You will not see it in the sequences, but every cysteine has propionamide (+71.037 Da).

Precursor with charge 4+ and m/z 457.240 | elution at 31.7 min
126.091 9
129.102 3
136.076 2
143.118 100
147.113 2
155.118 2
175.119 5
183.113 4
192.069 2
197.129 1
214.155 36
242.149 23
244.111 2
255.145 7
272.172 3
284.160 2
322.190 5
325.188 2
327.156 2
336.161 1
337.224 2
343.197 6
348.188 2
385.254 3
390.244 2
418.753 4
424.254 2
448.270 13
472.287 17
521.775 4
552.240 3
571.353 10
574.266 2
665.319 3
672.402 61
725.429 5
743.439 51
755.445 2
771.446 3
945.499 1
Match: TAHYTPLPCGSNPLKR
Probability: 90%
Alternative assignments: n/a
Elemental formula: C80H128N24O23S | Bonds covered: 6 of 15 | From protein: H/ACA ribonucleoprotein complex subunit DKC1 (Dkc1, Q9ESX5) | Residues: 66-81 | Protein's organism: Mus musculus | Measured neutral mass: 1824.931 Da | Residues the ladder does not order: T1-T5, G10-K15
Explained peaks:
mz,ion
175.119,y1
771.446,y7
945.499,y8
521.775,y9^2
348.188,y9^3
574.266,b5
336.161,b6^2
327.156,b6-18^2
136.076,immonium Y

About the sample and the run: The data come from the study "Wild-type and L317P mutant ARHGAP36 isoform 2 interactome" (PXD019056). The biological material was derived from Mus musculus. Recorded for this sample: strain: NIH-3T3; material: fibroblast cells; treatment: retroviral transduction of ARHGAP36-LAP; time: 24 hours after transduction; medium: DMEM with 10% calf serum; extract: LAP tandem affinity purification (anti-GFP and S-protein beads), on-bead digest. Cleaved with trypsin.